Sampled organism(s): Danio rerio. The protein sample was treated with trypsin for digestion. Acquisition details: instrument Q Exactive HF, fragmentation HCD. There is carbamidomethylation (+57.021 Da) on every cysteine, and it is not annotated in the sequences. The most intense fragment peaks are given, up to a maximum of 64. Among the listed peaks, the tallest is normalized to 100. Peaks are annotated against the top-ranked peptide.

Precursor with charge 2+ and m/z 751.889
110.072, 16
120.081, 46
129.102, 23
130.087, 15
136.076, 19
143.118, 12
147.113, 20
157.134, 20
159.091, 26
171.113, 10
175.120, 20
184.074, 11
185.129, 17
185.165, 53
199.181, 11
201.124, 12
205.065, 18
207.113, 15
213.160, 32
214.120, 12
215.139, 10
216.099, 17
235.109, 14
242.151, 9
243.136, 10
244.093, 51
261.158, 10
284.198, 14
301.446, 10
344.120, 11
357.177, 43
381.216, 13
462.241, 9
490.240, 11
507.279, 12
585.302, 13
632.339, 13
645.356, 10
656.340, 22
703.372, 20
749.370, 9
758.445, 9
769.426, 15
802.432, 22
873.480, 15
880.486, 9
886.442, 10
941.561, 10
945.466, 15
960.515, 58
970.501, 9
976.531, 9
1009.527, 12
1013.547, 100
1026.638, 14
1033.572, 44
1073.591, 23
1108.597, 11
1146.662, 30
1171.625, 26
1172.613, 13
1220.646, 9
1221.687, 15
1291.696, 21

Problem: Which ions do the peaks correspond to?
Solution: 147.113: y1 | 381.216: y3 | 585.302: y5 | 656.340: y6 | 769.426: y7 | 1013.547: y9 | 507.279: y9++ | 1171.625: y11 | 185.129: b2 | 490.240: b5 | 129.102: y1-H2O | 130.087: y1-NH3 | 157.134: a2 | 462.241: a5 | 242.151: internal LAG | 120.081: immonium F

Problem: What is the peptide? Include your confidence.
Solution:
- ALM[Oxidation]GTPFLAGFFSK [0.99]

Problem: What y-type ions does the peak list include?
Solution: y1, y3, y5, y6, y7, y9 and y11.